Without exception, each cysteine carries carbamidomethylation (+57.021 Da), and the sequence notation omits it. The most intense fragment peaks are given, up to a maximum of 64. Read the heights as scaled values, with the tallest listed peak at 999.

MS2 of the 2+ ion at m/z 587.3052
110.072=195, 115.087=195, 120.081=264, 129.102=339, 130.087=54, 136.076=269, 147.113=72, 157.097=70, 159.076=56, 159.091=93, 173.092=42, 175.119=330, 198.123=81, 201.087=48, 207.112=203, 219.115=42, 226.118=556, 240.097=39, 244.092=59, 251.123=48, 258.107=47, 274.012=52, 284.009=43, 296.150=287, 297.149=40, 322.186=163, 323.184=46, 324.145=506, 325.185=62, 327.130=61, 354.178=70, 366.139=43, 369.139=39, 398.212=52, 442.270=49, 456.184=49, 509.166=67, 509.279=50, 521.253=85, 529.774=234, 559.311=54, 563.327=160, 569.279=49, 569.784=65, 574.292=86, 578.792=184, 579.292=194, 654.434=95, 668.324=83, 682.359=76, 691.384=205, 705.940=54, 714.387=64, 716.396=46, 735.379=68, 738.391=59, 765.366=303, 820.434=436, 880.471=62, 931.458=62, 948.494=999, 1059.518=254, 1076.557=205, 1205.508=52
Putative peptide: PQQEQQLFR
Est. probability: 0.99
Theoretical neutral mass: 1172.5938 Da | Mass error: +1.7 ppm | Protein match: GAS2-like protein 1 (GAS2L1, Q99501) | Stretches of unproven order: Q6-L7
Fragment ions: y7+ (948.494); b2+ (226.118); y6+ (820.434); y1+ (175.119); imm(F) (120.081); y8-NH3+ (1059.518); y8-H2O++ (529.774); y5+ (691.384); y8+ (1076.557); p-NH3++ 13C (579.292); p-NH3++ (578.792); y2+ (322.186); y4+ (563.327); a2+ (198.123); b3+ (354.178); y7-NH3+ (931.458); internal QE (258.107); internal QE-H2O (240.097)

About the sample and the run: Biological source: Homo sapiens. Fragment ions were generated by HCD.